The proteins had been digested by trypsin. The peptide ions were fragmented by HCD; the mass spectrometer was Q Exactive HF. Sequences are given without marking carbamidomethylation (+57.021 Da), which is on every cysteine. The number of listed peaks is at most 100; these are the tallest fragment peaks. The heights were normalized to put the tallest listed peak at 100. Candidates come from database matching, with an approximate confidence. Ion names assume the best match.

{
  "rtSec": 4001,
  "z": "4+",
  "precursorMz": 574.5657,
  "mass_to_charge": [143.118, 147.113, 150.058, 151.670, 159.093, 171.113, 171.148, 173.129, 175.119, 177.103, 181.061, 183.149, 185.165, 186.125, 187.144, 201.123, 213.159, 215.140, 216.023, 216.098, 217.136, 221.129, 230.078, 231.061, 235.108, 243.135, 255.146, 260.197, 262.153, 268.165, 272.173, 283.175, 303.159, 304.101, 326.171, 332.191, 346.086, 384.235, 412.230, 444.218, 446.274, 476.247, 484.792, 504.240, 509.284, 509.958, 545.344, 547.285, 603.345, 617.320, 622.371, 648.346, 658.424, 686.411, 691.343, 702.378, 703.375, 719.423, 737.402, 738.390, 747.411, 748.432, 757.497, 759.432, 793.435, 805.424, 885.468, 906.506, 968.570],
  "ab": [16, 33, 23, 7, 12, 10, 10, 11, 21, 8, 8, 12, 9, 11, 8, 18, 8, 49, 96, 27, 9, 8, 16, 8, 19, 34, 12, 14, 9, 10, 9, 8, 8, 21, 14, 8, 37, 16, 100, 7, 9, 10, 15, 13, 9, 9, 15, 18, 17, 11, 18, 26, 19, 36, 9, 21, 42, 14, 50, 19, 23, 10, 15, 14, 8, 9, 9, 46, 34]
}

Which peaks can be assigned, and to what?
ion	m/z
y1 +K	147.113
y2 +L	260.197
y3²⁺ +I	187.144
y6 +PES	686.411
y7³⁺ +K	272.173
y9 +PG	968.570
y9²⁺	484.792
b4	412.230
b5 +P	509.284
b5²⁺	255.146
b6 +I	622.371
b7 +D	737.402
b15²⁺	805.424
y16-NH3²⁺	885.468
a4	384.235
int PGK	283.175
int PID	326.171
int FSQI	476.247

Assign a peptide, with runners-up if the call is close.
RPSAPIDFSQIDPGKPESILK
Confidence in the match: 0.99

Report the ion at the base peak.
Ion: b4. m/z: 412.230. Corresponds to the first 4 residues (RPSA), charge 1+.

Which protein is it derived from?
LRP chaperone MESD (MESD, Q3T0U1), residues 84 to 104.

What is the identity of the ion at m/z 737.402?
m/z 737.402 is due to b7, that is, the first 7 residues (RPSAPID), charge 1+.